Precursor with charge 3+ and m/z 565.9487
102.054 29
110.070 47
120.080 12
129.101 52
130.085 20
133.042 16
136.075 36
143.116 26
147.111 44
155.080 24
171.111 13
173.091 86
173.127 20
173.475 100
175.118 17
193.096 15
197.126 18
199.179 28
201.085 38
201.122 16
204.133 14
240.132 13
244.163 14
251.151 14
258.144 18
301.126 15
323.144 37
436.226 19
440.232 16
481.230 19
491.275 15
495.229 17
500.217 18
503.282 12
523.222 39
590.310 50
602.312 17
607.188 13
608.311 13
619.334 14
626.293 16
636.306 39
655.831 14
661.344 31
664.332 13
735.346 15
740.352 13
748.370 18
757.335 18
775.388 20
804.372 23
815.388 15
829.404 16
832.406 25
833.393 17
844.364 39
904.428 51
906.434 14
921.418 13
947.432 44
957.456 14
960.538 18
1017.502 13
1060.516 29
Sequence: AENAHILN[+0.9840]GNASNLEK
How sure: 0.98
PTMs: deamidation on N8
Formula: C70H114N22O27
Calculated mass: 1694.8224 Da
Error: +1.1 ppm
Cleavages seen: 11 of 15
From protein: Glucosamine-6-phosphate isomerase (ROHU_014421, A0A498NSS4)
Taxon: Labeo rohita
Observed mass: 1694.824 Da
Order not fixed by the main ion series: A1-E2, N3-A4, N13-E15
Peak annotations:
102.05,imm(E)
110.07,imm(H)
129.10,y1-H2O
130.09,y1-NH3
147.11,y1
173.09,a2
201.09,b2
258.14,y2-H2O
323.14,int(NAH)
436.23,int(NAHI)
495.23,a5
503.28,y4
523.22,b5
590.31,y5
608.31,a6
636.31,b6
655.83,y12 2+
661.34,y6
748.37,y14 2+
775.39,y7
804.37,y15-NH3 2+
815.39,y8-NH3
832.41,y8
947.43,y9
1060.52,y10

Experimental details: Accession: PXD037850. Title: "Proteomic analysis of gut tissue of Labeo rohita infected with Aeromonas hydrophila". The sample analysed here came from Labeo rohita. Recorded for this sample: material: intestine tissue; treatment: vehicle (PBS injection); time: 48 hours post infection. Cleaved with trypsin. Which instrument and fragmentation? Orbitrap Fusion and HCD.